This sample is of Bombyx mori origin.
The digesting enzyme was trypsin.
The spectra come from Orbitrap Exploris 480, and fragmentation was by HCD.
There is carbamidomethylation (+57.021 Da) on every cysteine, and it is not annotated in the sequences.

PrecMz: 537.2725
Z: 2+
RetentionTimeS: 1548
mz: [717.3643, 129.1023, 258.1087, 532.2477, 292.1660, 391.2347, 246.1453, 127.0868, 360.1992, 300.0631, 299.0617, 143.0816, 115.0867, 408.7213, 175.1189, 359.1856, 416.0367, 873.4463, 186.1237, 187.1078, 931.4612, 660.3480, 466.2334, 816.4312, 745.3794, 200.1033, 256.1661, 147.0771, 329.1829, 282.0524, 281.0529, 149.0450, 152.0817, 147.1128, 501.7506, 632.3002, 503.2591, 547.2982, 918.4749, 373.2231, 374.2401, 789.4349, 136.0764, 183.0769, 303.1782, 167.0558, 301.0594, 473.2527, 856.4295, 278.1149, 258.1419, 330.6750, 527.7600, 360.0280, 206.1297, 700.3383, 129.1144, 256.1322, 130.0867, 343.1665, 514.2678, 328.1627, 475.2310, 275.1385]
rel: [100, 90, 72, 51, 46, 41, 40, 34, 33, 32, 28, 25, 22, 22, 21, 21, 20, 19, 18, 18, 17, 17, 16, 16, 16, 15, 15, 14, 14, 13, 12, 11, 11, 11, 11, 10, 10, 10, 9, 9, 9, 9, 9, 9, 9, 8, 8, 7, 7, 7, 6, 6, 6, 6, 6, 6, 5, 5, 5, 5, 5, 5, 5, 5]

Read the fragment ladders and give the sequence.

The precursor at m/z 537.2725, charge 2+, has a neutral mass of 1072.530 Da.

The y ions, taken from the C-terminus, build up from water plus a proton (19.018):
y1 175.1189: +156.1011 = R
y2 303.1782: +128.0593 = Q
y3 360.1992: +57.0210 = G
y4 475.2310: +115.0318 = D
y5 532.2477: +57.0167 = G
y6 660.3480: +128.1003 = K
y7 717.3643: +57.0163 = G
y8 816.4312: +99.0669 = V
y9 931.4612: +115.0300 = D
Spacing between the final y ion and MH+: 142.08 = a gap consistent with A + A

b series read N-terminus first; origin at a proton (1.007):
b2 143.0816: +142.0743 = a gap consistent with A + A
b3 258.1087: +115.0271 = D

Sequence with mass gaps: {142.0743}DVGKGDGQR.

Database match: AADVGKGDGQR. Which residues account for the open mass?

142.0743 Da is AA, whose residues add up to 142.074.
Its calculated mass is 1072.526 Da, and the precursor gives 1072.530.

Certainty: 0.99
Interpreted peaks: {"115.0867": "a2", "129.1144": "imm(R)", "143.0816": "b2", "175.1189": "y1", "186.1237": "internal-GK", "258.1087": "b3", "303.1782": "y2", "330.6750": "y6++", "359.1856": "y7++", "360.1992": "y3", "408.7213": "y8++", "466.2334": "y9++", "475.2310": "y4", "501.7506": "y10++", "532.2477": "y5", "660.3480": "y6", "700.3383": "y7-NH3", "717.3643": "y7", "816.4312": "y8", "931.4612": "y9"}